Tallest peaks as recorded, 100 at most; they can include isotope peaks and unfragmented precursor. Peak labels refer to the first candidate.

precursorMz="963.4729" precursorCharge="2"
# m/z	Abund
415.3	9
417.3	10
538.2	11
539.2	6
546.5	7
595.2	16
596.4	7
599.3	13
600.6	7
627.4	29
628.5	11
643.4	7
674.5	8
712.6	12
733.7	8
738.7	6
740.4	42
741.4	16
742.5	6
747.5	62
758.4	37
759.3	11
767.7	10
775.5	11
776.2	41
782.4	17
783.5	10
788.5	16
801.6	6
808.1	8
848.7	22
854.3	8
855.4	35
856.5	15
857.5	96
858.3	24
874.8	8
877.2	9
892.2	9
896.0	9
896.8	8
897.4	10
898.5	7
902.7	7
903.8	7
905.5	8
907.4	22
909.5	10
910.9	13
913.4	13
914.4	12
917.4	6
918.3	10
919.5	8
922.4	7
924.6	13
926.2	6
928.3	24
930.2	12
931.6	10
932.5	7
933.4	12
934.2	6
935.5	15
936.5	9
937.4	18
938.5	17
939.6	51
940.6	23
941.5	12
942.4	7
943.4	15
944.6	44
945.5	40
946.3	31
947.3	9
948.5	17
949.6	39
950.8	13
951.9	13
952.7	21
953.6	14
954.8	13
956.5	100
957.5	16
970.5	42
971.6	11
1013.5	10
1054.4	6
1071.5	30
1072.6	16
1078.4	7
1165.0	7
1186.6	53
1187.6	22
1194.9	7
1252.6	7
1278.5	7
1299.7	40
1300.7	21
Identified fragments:
* 417.3 = y3 +IER
* 546.5 = y4 +E
* 788.5 = y6 +NQ
* 956.5 = y8 +PA
* 1071.5 = y9 +D
* 1186.6 = y10 +D
* 1299.7 = y11 +L
* 747.5 = y12^2+ +H(+57.02)
* 776.2 = y13^2+ +G
* 857.5 = y14^2+ +Y
* 627.4 = b5
* 740.4 = b6 +L
* 855.4 = b7 +D
* 970.5 = b8 +D
* 1252.6 = b11 +PAN
* 415.3 = b4-H2O
* 599.3 = a5
* 628.5 = b5 13C
* 741.4 = b6 13C
* 856.5 = b7 13C
* 957.5 = y8 13C
* 971.6 = b8 13C
* 1072.6 = y9 13C
* 1187.6 = y10 13C
* 1300.7 = y11 13C
Likeliest peptide: IVYGH(+57.02)LDDPANQEIER (confidence 90%)
PTMs: carbamidomethylation on H5; Chemical formula: C83H128N24O29; Monoisotopic mass: 1924.9279 Da; Error: +1.7 ppm; Backbone bonds with an ion: 11 of 15; Source protein: Aconitate hydratase, mitochondrial (Aco2, Q99KI0); Observed mass: 1924.931 Da

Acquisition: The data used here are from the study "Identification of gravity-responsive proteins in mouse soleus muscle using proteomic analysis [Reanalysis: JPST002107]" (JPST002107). The sample was prepared from Mus musculus. Digest: trypsin. MS2 spectra: CID, acquired on LTQ Orbitrap Elite. Fragments were measured at unit resolution, so match them within 0.5 m/z.